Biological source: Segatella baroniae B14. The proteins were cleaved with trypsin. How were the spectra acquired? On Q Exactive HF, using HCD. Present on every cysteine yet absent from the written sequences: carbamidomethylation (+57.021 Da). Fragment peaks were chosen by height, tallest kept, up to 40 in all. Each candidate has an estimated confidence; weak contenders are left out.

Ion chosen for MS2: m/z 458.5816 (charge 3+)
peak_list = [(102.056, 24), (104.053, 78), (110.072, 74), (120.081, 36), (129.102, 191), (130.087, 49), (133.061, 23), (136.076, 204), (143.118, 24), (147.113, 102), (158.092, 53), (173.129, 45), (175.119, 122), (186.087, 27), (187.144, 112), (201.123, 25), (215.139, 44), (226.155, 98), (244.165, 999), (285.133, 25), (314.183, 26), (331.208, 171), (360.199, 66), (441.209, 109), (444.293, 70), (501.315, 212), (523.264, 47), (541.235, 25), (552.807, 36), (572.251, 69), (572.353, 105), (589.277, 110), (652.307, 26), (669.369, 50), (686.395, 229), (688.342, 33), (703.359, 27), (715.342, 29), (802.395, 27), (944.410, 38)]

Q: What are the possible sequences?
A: KTNNMVNAGLGVR
Confidence in the match: high, 99%

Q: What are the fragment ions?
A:
175.119  y1
331.208  y3
444.293  y4
501.315  y5
572.353  y6
686.395  y7
589.277  b5
688.342  b6
802.395  b7
158.092  y1-NH3
314.183  y3-NH3
669.369  y7-NH3
441.209  b4-NH3
572.251  b5-NH3
104.053  imm. M

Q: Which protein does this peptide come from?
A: Tetratricopeptide repeat domain protein (PBR_1988, D8DWF6), residues 840 to 852.

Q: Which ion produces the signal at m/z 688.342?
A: The ion b6 gives the peak at m/z 688.342; it corresponds to the first 6 residues (KTNNMV), charge 1+.

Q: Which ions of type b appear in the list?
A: b5, b6 and b7.